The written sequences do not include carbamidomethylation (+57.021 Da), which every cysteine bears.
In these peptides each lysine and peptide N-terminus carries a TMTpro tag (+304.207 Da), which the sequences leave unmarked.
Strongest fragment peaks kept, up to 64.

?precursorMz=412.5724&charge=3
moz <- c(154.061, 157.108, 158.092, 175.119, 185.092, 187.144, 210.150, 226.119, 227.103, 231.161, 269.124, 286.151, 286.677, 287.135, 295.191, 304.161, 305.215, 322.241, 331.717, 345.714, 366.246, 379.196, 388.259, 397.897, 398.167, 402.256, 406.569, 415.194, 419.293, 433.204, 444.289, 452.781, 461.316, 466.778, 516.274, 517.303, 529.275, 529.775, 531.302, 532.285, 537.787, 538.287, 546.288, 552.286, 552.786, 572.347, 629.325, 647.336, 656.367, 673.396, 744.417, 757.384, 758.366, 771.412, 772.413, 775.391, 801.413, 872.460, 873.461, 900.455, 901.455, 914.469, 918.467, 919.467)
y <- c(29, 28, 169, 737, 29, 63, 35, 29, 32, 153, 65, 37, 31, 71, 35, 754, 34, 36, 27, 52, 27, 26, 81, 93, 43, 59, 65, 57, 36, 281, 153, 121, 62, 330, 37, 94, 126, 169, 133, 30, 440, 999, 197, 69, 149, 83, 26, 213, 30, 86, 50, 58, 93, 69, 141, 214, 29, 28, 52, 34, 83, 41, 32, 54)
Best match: RQTIEER (0.99)
Elemental formula: C45[13C]7H91N15[15N]2O17; Theoretical neutral mass: 1234.6954 Da; Error: -0.1 ppm; From protein: Eukaryotic translation initiation factor 3 subunit A (Eif3a, P23116); Position in protein: 572-578
Peak labels: 157.11 y1-H2O | 158.09 y1-NH3 | 175.12 y1 | 231.16 b1++ | 286.15 y2-H2O | 286.68 b2-NH3++ | 287.14 y2-NH3 | 295.19 b2++ | 304.16 y2 | 305.22 intact tag | 345.71 b3++ | 379.20 y6-H2O++ | 402.26 b4++ | 406.57 parent-H2O+++ | 415.19 y3-H2O | 433.20 y3 | 461.32 b1 | 466.78 b5++ | 531.30 b6++ | 546.29 y4 | 572.35 b2-NH3 | 629.33 y5-H2O | 647.34 y5 | 673.40 b3-NH3 | 757.38 y6-H2O | 758.37 y6-NH3 | 775.39 y6

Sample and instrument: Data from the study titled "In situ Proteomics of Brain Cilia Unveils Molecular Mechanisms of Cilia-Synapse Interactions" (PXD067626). The sample originates from Mus musculus. Conditions of this sample: extract: streptavidin-enriched biotinylated proteins; fraction: fraction 3. The digesting enzyme was trypsin. These are HCD spectra.